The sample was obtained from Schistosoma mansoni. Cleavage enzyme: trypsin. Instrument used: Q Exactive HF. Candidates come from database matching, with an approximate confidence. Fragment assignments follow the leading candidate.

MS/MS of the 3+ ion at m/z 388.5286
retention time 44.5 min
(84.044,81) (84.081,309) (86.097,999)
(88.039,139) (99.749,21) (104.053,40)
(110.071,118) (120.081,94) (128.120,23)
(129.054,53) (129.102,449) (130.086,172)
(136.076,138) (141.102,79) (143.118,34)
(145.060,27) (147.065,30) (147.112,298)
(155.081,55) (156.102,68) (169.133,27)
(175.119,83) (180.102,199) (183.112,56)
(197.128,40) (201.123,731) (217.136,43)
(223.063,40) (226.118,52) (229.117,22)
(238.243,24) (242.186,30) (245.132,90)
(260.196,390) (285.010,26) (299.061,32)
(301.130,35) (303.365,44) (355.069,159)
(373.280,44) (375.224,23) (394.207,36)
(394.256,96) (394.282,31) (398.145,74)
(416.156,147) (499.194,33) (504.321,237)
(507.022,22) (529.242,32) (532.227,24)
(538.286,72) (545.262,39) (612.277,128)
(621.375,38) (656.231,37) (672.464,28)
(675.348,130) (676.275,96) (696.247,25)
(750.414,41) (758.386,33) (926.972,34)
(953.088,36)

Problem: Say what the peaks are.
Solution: imm(K-NH3) = 84.081, imm(L/I) = 86.097, a1 = 88.039, imm(M) = 104.053, imm(H) = 110.071, y1-H2O = 129.102, y1-NH3 = 130.086, imm(Y) = 136.076, y1 = 147.112, a2 = 201.123, b2 = 229.117, y2-H2O = 242.186, y2 = 260.196, internal-HY = 301.130, y3 = 375.224, internal-HYD = 416.156, internal-HYDL = 529.242, y4 = 538.286, y5 = 675.348, y6-CH4SO = 758.386

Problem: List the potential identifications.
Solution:
1) DILM(+15.99)HYDLK (firm, 99%)

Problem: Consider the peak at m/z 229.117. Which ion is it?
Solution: The ion b2 gives the peak at m/z 229.117; it corresponds to the first 2 residues (DI), charge 1+.

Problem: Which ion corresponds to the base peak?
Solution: The m/z 86.097 peak is imm(L/I), meaning the immonium ion of leucine or isoleucine.

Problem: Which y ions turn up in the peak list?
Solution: y1, y2, y3, y4 and y5.